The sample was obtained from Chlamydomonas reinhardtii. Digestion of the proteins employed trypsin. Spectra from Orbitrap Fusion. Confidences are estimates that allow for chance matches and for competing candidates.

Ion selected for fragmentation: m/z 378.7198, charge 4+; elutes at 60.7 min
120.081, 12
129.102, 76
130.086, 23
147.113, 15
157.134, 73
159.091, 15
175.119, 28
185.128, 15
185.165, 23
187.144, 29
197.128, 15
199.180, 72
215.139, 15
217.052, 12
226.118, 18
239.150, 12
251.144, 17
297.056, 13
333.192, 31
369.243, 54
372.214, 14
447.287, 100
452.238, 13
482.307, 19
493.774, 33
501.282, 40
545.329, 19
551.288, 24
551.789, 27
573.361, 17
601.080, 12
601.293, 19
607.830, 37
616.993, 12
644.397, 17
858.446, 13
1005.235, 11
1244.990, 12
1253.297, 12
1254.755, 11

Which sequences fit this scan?
  ALLIDKDNKPAWK 99%

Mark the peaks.
147.113 y1 +K, 333.192 y2 +W, 501.282 y4 +PA, 251.144 y4²⁺, 372.214 y6²⁺ +NK, 858.446 y7 +D, 493.774 y8²⁺ +K, 551.288 y9²⁺ +D, 607.830 y10²⁺ +I, 185.128 b2 +AL, 129.102 y1-H2O, 130.086 y1-NH3, 157.134 a2, 159.091 imm. W, 551.789 y9²⁺+i

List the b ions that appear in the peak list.
b2.

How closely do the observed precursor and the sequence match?
The computed m/z is 378.7200; the error is therefore -0.4 ppm.

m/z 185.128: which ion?
At m/z 185.128: b2, corresponding to the first 2 residues (AL), charge 1+.